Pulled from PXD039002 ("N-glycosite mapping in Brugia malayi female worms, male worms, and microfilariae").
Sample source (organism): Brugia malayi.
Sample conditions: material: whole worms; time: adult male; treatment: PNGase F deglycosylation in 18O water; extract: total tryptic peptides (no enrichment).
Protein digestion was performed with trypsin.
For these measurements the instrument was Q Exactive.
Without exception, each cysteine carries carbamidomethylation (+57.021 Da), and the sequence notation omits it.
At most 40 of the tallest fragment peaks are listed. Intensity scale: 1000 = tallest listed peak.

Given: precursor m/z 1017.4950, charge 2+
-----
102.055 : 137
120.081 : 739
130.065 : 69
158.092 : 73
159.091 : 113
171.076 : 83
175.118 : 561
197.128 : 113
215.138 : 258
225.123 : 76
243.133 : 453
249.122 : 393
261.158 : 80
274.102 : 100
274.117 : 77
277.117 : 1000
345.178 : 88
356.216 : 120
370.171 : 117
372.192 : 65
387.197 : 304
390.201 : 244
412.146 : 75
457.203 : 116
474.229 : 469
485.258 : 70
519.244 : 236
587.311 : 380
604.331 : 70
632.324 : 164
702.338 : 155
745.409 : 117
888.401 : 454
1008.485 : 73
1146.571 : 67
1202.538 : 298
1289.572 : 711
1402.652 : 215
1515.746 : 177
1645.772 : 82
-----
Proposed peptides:
1) FEIELLSWQGEDISPDR - 99%
Formula: C91H136N22O31; Calculated monoisotopic mass: 2032.9742 Da; Precursor error: +0.6 ppm; Matched intensity: 92%; Backbone bonds with an ion: 12 of 16; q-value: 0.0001; Measured neutral mass: 2032.975 Da
Labelled peaks:
y1 +R: 175.118
y3 +PD: 387.197
y4 +S: 474.229
y5 +I: 587.311
y6 +D: 702.338
y8 +GE: 888.401
y10 +WQ: 1202.538
y11 +S: 1289.572
y12 +L: 1402.652
y13 +L: 1515.746
b2 +FE: 277.117
b3 +I: 390.201
b4 +E: 519.244
b5 +L: 632.324
b6 +L: 745.409
b9 +SWQ: 1146.571
y1-NH3: 158.092
y3-NH3: 370.171
y4-NH3: 457.203
b3-H2O: 372.192
a2: 249.122
a5: 604.331
precursor-H2O 2+: 1008.485
int. EI-CO: 215.138
int. EI-H2O: 225.123
int. EI: 243.133
int. SW: 274.117
int. IEL: 356.216
int. EIEL: 485.258
immonium E: 102.055
immonium F: 120.081
immonium W: 159.091